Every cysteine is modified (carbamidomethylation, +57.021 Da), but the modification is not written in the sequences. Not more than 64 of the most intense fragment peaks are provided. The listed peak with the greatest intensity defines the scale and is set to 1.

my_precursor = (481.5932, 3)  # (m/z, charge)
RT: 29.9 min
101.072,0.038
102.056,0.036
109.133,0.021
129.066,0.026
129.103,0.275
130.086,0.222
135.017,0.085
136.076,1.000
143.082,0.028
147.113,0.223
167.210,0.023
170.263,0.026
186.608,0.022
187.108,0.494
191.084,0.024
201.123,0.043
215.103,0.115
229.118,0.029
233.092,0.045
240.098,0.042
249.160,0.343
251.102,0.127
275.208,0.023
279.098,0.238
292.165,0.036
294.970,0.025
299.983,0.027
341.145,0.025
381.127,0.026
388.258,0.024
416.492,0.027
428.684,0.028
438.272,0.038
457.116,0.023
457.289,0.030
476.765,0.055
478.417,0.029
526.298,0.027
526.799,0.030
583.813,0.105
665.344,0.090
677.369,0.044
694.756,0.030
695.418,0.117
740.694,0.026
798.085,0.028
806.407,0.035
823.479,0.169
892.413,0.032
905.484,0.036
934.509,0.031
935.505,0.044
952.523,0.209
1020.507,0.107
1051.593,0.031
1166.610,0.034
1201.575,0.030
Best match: IYDVEQTRYKK [0.99]
Calculated monoisotopic mass: 1441.7565 Da; Precursor error: +0.9 ppm; Protein's organism: Mus musculus; Observed mass: 1441.758 Da; Residues the ladder does not order: T7-R8
Matched peaks:
mz,ion
136.076,imm. Y
187.108,internal-DV-CO
249.160,a2
129.103,y1-H2O
279.098,internal-YD
147.113,y1
130.086,y1-NH3
952.523,y7
823.479,y6
251.102,internal-YD-CO
695.418,y5
215.103,internal-DV
583.813,y9++
665.344,y10++
476.765,y7++
201.123,internal-VE-CO
101.072,imm. Q
438.272,y3
292.165,internal-YK
102.056,imm. E
1166.610,y9
934.509,y7-H2O
1051.593,y8
526.799,y8++ 13C
229.118,internal-VE
526.298,y8++
275.208,y2

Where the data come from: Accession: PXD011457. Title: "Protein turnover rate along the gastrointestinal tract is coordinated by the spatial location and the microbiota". The analysed material came from Mus musculus. Conditions of this sample: fraction: SAX fraction pH 11. Protease for the digest: trypsin. Fragmentation: HCD.